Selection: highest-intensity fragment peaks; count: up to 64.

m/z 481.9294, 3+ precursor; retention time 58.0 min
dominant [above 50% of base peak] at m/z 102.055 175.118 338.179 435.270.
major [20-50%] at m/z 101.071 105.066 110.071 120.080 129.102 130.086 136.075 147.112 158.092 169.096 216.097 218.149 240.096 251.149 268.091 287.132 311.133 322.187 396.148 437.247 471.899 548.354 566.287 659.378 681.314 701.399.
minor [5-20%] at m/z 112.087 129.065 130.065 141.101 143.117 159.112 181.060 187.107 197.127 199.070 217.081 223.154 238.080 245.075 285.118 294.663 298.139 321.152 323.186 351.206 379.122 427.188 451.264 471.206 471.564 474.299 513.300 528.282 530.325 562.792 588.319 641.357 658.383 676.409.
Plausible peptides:
1) SQAVSAEIQQALAK (90%)
Modified residues: none
Formula: C61H106N18O22
Cleavages seen: 6 of 13
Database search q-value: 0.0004
Protein match: DUF4398 domain-containing protein (NITMOv2_0279, A0A0K2G6Y9)
Organism: Nitrospira moscoviensis
Measured neutral mass: 1442.766 Da
Ion assignments: 147.112 (y1) | 218.149 (y2) | 530.325 (y5) | 658.383 (y6) | 216.097 (b2) | 287.132 (b3) | 129.102 (y1-H2O) | 130.086 (y1-NH3) | 513.300 (y5-NH3) | 641.357 (y6-NH3) | 199.070 (b2-NH3) | 101.071 (imm. Q) | 102.055 (imm. E)
Probable co-eluting peptide: HLLSHLPAEGSVDEVYR, charge 4, m/z 481.25; its peaks: 175.118 (y1) | 251.149 (b2) | 338.179 (y2) | 437.247 (y3) | 451.264 (b4) | 566.287 (y4) | 588.319 (b5) | 681.314 (y5) | 701.399 (b6)

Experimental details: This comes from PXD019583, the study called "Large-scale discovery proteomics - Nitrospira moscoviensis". Sampled organism(s): Nitrospira moscoviensis. Recorded for this sample: run type: fraction series; strain: M-1; genome: NZ_CP011801.1; material: cells; medium: NOB mineral salts medium with nitrite; setting: membrane bioreactor, steady state; extract: soluble protein fraction, high pH reversed-phase fractionated; fraction: high pH fraction 4. Enzyme: trypsin. The instrument used was Q Exactive.